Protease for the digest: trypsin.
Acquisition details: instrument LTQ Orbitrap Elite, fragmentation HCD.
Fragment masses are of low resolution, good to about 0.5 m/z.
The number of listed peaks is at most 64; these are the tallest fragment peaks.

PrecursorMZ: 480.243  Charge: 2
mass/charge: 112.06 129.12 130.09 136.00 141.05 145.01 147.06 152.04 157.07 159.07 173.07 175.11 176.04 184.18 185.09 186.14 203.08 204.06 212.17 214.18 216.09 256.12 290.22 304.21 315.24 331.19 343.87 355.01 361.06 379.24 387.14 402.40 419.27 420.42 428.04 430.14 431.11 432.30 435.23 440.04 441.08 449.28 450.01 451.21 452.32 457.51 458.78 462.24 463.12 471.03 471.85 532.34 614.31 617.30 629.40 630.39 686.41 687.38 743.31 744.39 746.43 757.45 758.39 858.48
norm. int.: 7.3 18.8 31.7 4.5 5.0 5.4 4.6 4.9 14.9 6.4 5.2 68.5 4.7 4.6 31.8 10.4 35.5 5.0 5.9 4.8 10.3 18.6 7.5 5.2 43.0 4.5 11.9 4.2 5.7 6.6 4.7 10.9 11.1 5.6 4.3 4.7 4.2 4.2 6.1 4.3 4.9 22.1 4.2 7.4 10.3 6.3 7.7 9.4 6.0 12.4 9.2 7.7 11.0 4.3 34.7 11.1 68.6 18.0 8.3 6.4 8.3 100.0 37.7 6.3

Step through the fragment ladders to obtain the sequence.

The neutral mass calculated from the precursor m/z 480.243 and charge 2+ is 958.471 Da.

y series | from C-terminus | start H2O + H+ (19.018):
y2 290.22: +271.20 = a gap consistent with D + R
y3 419.27: +129.05 = E
y4 532.34: +113.07 = L/I
y5 629.40: +97.06 = P
y6 686.41: +57.01 = G
y7 757.45: +71.04 = A
y8 858.48: +101.03 = T
Going from the last y ion to the whole peptide (MH+): 101.00 = T

For the b series, read from the N-terminus and start from a proton (1.007):
b2 203.08: +202.07 = a gap consistent with A + M, or C + V, or D + S, or T + T
b(n) 331.19: +128.11 = a gap consistent with K/Q, or A + G

Reading, N- to C-terminus: TTAGPLE<271.20> (unresolved stretches are given as masses). Any L could be I.

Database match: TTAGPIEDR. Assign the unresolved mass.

DR weighs 271.128, for the gap of 271.20.
Peptide mass: 958.472 Da (calculated).

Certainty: very high
Annotation: y1-H2O at 157.07; y1 or a2 at 175.11; b2-H2O at 185.09; b2 at 203.08; b3-H2O at 256.12; y2 at 290.22; y5++ at 315.24; b4 at 331.19; y6++ at 343.87; y7++ at 379.24; y3 at 419.27; y4 at 532.34; y5 at 629.40; y5 13C at 630.39; y6 at 686.41; y6 13C at 687.38; y7 at 757.45; y7 13C at 758.39; y8 at 858.48